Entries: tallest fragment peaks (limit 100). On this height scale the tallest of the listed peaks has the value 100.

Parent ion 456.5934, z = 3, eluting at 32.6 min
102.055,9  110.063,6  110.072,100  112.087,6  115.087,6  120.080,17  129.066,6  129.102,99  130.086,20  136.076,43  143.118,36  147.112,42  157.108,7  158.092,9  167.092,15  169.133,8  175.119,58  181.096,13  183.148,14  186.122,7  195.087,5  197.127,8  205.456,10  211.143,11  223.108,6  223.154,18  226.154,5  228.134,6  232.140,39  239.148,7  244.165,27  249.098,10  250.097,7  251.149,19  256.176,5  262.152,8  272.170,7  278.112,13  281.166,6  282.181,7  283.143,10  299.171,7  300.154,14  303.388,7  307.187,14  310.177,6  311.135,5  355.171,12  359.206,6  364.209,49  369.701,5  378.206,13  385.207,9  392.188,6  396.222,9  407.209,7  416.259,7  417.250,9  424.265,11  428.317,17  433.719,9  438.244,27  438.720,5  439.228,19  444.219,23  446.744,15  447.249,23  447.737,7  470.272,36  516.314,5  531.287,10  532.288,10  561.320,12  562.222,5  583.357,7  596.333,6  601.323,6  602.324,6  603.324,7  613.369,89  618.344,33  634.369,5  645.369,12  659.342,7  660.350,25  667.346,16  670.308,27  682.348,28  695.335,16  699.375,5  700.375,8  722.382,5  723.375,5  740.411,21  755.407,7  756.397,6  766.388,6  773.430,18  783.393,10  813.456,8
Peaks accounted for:
m/z 175.119: y1 +R
m/z 417.250: y3 +IE
m/z 516.314: y4 +V
m/z 613.369: y5 +P
m/z 307.187: y5++
m/z 256.176: b2 +RV
m/z 424.265: b4 +PA
m/z 561.320: b5 +H
m/z 281.166: b5++
m/z 618.344: b6 +G
m/z 755.407: b7 +H
m/z 378.206: b7++
m/z 157.108: y1-H2O
m/z 158.092: y1-NH3
m/z 596.333: y5-NH3
m/z 239.148: b2-NH3
m/z 120.080: b2-NH3++
m/z 601.323: b6-NH3
m/z 369.701: b7-NH3++
m/z 102.055: imm(E)
m/z 110.072: imm(H)
m/z 112.087: imm(R-NH3)
ID: RVPAHGHPVIER (confident)
Calculated monoisotopic mass: 1366.7582 Da
Precursor mass error: +0.1 ppm
Explained intensity: 28%
Source protein: Something about silencing protein 10 (UTP3, Q9NQZ2)
Position in protein: 289-300
Taxon: Homo sapiens
Order not shown by the fragments: R1-V2, P3-A4, I10-E11

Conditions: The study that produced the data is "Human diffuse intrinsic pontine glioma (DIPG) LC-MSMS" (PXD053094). Organism(s): Homo sapiens. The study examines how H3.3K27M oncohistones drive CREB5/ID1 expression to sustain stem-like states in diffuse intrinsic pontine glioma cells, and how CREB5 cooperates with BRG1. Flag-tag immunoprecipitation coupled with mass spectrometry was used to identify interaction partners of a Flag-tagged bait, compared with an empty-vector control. Conditions of this sample: material: anti-Flag immunoprecipitate from whole-cell lysate; extract: Flag affinity pull-down, SDS-PAGE gel bands. Enzyme: trypsin. Instrument: Q Exactive HF; fragmentation: HCD.